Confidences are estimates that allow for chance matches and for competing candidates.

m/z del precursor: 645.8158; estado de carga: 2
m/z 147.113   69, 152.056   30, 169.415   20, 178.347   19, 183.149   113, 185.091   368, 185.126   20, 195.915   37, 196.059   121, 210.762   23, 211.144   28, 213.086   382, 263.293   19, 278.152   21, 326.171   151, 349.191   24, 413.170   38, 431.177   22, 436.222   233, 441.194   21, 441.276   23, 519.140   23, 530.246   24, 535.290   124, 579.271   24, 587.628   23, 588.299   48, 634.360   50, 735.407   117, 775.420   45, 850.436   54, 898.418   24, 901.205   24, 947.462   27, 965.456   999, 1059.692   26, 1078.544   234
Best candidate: DPLN(+0.98)DTVVSAMK
Reliability: firm
PTMs: deamidation on N4; Theoretical neutral mass: 1289.6173 Da; Precursor mass error: -0.2 ppm; Share of listed intensity explained: 84%; Backbone bonds with an ion: 11 of 11; Protein's organism: Caenorhabditis elegans; Measured neutral mass: 1289.617 Da; Order not fixed by the main ion series: none
Assignments: {"y1": 147.113, "internal PL-CO": 183.149, "a2": 185.091, "internal PL": 211.144, "b2": 213.086, "y2": 278.152, "b3": 326.171, "y3": 349.191, "internal N(+0.98)DTV": 431.177, "y4": 436.222, "b4": 441.194, "y5": 535.290, "y11++": 588.299, "y6": 634.360, "y7": 735.407, "y8": 850.436, "y9": 965.456, "y10": 1078.544}

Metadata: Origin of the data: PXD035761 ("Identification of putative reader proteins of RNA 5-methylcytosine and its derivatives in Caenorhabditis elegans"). The sample originates from Caenorhabditis elegans. The sample: material: whole worm lysate, RNA bait pulldown; time: gravid adult; medium: NGM plates with E. coli HB101. Digestion protease: trypsin. Spectra were acquired on Q Exactive. Fragment m/z values are singly charged equivalents where a charge could be assigned, and as recorded otherwise.